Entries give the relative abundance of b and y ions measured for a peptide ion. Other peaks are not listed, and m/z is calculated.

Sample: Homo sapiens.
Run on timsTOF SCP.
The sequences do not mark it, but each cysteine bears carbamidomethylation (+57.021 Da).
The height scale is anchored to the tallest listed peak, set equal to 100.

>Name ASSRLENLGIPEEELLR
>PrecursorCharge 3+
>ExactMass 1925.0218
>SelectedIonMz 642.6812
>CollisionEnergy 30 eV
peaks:
1) 443.237,97 "y7 2+"
2) 464.746,100 "b9 2+"
3) 530.330,87 "y4"
4) 659.372,52 "y5"
5) 758.379,73 "b7"
6) 788.415,52 "y6"
7) 871.463,55 "b8"
8) 885.468,62 "y7"
9) 928.485,67 "b9"
10) 1041.569,49 "b10"
END

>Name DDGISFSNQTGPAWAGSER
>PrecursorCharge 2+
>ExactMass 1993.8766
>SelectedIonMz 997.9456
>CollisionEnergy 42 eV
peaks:
1) 288.083,62 "b3"
2) 391.194,67 "y3"
3) 401.167,100 "b4"
4) 448.215,47 "y4"
5) 488.199,58 "b5"
6) 519.252,98 "y5"
7) 635.267,55 "b6"
8) 705.331,72 "y6"
9) 722.299,64 "b7"
10) 776.369,38 "y7"
11) 836.342,64 "b8"
12) 873.421,56 "y8"
13) 930.443,73 "y9"
14) 964.401,55 "b9"
15) 1031.490,63 "y10"
16) 1065.448,38 "b10"
17) 1122.470,57 "b11"
18) 1159.549,31 "y11"
END

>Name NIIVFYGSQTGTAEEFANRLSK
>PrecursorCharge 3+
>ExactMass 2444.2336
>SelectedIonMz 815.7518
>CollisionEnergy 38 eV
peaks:
1) 228.134,28 "b2"
2) 341.218,100 "b3"
3) 347.229,34 "y3"
4) 440.287,19 "b4"
5) 482.764,24 "y8 2+"
6) 503.330,41 "y4"
7) 582.804,24 "y10 2+"
8) 587.355,29 "b5"
9) 617.373,13 "y5"
10) 688.410,15 "y6"
11) 712.362,31 "y13 2+"
12) 750.419,22 "b6"
13) 807.440,10 "b7"
14) 819.908,15 "y15 2+"
15) 835.478,10 "y7"
16) 848.418,52 "y16 2+"
17) 929.950,41 "y17 2+"
18) 964.521,13 "y8"
19) 1003.484,25 "y18 2+"
20) 1050.013,2 "b19 2+"
21) 1053.019,25 "y19 2+"
22) 1109.561,33 "y20 2+"
23) 1123.578,18 "b10"
24) 1551.776,2 "y14"
END

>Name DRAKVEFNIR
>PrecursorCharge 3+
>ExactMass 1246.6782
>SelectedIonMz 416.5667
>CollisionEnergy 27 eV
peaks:
1) 272.135,20 "b2"
2) 288.203,4 "y2"
3) 343.172,21 "b3"
4) 350.193,20 "b6 2+"
5) 402.246,49 "y3"
6) 471.267,100 "b4"
7) 488.782,20 "y8 2+"
8) 549.314,59 "y4"
9) 566.833,22 "y9 2+"
10) 570.336,13 "b5"
11) 678.357,54 "y5"
12) 699.378,16 "b6"
13) 777.425,12 "y6"
14) 846.447,13 "b7"
15) 960.490,10 "b8"
END

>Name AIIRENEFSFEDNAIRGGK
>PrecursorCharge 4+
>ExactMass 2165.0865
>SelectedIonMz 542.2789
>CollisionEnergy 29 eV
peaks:
1) 301.193,32 "y6 2+"
2) 413.725,100 "b7 2+"
3) 415.728,66 "y8 2+"
4) 417.257,35 "y4"
5) 480.249,72 "y9 2+"
6) 530.341,15 "y5"
7) 553.783,39 "y10 2+"
8) 601.378,39 "y6"
9) 670.833,57 "y12 2+"
10) 697.399,50 "b6"
11) 715.421,62 "y7"
12) 735.355,33 "y13 2+"
13) 826.442,35 "b7"
14) 830.448,44 "y8"
15) 959.490,38 "y9"
16) 973.510,36 "b8"
17) 1060.542,35 "b9"
END

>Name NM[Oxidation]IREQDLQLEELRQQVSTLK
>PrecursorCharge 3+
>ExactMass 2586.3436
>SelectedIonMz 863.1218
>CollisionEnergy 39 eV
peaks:
1) 260.197,49 "y2"
2) 262.086,100 "b2"
3) 448.277,77 "y4"
4) 480.285,47 "y8 2+"
5) 531.271,81 "b4"
6) 572.774,67 "b9 2+"
7) 629.316,66 "b10 2+"
8) 665.870,66 "y11 2+"
9) 675.404,62 "y6"
10) 758.359,14 "b12 2+"
11) 786.441,47 "y13 2+"
12) 788.372,34 "b6"
13) 803.462,29 "y7"
14) 842.983,84 "y14 2+"
15) 903.399,71 "b7"
16) 956.981,75 "b15 2+"
17) 1021.010,41 "b16 2+"
18) 1114.060,77 "b18 2+"
END

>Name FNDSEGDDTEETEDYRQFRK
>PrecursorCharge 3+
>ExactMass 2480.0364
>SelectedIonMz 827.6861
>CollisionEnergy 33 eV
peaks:
1) 262.119,80 "b2"
2) 377.146,60 "b3"
3) 464.178,60 "b4"
4) 593.220,9 "b5"
5) 621.815,68 "y9 2+"
6) 650.242,32 "b6"
7) 765.269,28 "b7"
8) 858.895,100 "y13 2+"
9) 944.919,89 "y15 2+"
10) 1052.956,56 "y17 2+"
END